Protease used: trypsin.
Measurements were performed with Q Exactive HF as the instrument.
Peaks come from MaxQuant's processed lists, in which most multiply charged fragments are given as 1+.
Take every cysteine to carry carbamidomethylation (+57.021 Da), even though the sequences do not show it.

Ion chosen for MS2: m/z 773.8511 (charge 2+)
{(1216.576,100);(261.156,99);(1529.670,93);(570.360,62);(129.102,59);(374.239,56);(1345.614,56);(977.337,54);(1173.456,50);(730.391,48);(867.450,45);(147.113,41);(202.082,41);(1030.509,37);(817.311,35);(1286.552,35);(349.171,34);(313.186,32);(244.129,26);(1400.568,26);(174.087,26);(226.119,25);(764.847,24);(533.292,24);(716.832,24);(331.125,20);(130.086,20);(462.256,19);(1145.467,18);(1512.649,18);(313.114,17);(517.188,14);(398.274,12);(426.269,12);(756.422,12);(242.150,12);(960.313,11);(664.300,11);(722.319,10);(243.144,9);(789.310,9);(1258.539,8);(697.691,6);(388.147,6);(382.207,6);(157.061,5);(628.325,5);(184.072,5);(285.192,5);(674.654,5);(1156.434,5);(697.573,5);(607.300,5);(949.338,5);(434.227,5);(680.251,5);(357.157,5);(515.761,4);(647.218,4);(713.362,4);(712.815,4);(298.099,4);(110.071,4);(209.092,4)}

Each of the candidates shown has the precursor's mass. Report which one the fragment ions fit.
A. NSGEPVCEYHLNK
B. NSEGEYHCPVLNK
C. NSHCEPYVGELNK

Select B (NSEGEYHCPVLNK). Matched b and y ion counts: 10 for A, 21 for B and 9 for C.

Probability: 99%
Fragment matches:
* 1216.576 = y10
* 261.156 = y2
* 570.360 = y5
* 129.102 = y1-H2O
* 374.239 = y3
* 1345.614 = y11
* 977.337 = b8
* 1173.456 = b10
* 730.391 = y6
* 867.450 = y7
* 147.113 = y1
* 202.082 = b2
* 1030.509 = y8
* 817.311 = b7
* 1286.552 = b11
* 244.129 = y2-NH3
* 174.087 = a2
* 764.847 = precursor-H2O^2
* 716.832 = y12^2
* 331.125 = b3
* 130.086 = y1-NH3
* 1145.467 = a10
* 313.114 = b3-H2O
* 517.188 = b5
* 960.313 = b8-NH3
* 664.300 = y11-H2O^2
* 243.144 = y2-H2O
* 789.310 = a7
* 388.147 = b4
* 184.072 = b2-H2O
* 1156.434 = b10-NH3
* 434.227 = y7^2
* 680.251 = b6
* 357.157 = internal-CPV
* 515.761 = y8^2
* 713.362 = y6-NH3
* 298.099 = internal-HC
* 110.071 = imm. H